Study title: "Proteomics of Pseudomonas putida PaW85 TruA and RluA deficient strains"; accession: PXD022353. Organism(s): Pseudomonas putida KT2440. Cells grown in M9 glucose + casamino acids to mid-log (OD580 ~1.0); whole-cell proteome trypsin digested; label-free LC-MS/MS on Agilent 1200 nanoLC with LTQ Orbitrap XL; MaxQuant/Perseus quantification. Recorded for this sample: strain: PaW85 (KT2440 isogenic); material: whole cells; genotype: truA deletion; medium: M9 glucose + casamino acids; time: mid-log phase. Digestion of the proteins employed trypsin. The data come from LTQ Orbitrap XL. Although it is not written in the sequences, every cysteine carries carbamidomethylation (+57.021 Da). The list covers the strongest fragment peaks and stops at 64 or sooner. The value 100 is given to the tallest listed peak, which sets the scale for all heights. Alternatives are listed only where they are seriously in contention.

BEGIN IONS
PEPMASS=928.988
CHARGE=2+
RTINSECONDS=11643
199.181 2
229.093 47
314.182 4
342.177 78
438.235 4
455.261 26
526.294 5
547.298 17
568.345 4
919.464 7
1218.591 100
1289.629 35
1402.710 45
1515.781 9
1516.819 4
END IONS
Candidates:
- NNLILAPMAGVTDQPFR, 0.90
Calculated mass: 1855.9615 Da | Backbone bonds with an ion: 7 of 16 | Source protein: tRNA-dihydrouridine synthase B (dusB, Q88DK5) | Neutral mass: 1855.961 Da | Order taken from the database: P7-A9, G10-D13, Q14-R17
Peak labels: y4+ (547.298), y8+ (919.464), y11+ (1218.591), y12+ (1289.629), y13+ (1402.710), b2+ (229.093), b3+ (342.177), b4+ (455.261), b5+ (568.345), b4-NH3+ (438.235), a3+ (314.182)